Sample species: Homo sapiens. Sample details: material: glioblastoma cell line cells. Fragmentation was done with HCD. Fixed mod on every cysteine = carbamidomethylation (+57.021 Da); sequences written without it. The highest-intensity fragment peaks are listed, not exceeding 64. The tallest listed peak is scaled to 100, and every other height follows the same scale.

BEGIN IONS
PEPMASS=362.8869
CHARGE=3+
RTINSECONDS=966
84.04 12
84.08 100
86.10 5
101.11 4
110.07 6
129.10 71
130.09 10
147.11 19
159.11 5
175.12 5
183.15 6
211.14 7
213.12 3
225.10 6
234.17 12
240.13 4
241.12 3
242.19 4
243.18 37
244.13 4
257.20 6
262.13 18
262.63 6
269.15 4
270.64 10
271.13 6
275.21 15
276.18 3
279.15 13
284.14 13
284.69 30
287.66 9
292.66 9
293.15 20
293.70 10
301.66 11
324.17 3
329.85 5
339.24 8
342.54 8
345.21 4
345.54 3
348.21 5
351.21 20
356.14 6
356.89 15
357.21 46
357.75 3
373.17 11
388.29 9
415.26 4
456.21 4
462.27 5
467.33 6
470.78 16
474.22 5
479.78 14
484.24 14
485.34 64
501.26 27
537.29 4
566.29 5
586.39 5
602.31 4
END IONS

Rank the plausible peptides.
KEDKTPIKK, probability 90%

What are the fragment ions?
y(1) +K	147.11
y(2) +K	275.21
y(3) +I	388.29
y(4) +P	485.34
y(4)^2	243.18
y(5) +T	586.39
y(5)^2	293.70
y(6)^2 +K	357.75
y(7)^2 +D	415.26
y(8)^2 +E	479.78
b(3) +KED	373.17
b(4) +K	501.26
b(5) +T	602.31
b(5)^2	301.66
b(8)^2 +PIK	470.78
y(1)-H2O	129.10
y(1)-NH3	130.09
y(2)-H2O	257.20
y(4)-H2O	467.33
y(5)-H2O^2	284.69
b(2)-H2O	240.13
b(2)-NH3	241.12
b(3)-NH3	356.14
b(4)-NH3	484.24
b(5)-H2O^2	292.66
b(5)-NH3^2	293.15
a(1)	101.11
precursor-H2O^3	356.89
precursor-NH3^3	357.21
internal PI-CO	183.15
internal PI	211.14
internal IK	242.19
internal DK	244.13
internal PIK	339.24
internal EDKT	474.22
immonium E-H2O	84.04
immonium K-NH3	84.08
immonium L/I	86.10

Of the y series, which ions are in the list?
y1, y2, y3, y4, y5, y6, y7 and y8.

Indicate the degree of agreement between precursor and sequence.
By calculation the m/z is 362.8888, which means an error of -5.1 ppm.

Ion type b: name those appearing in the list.
b3, b4, b5 and b8.

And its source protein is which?
Microtubule-associated protein 1B (MAP1B, P46821), residues 663 to 671.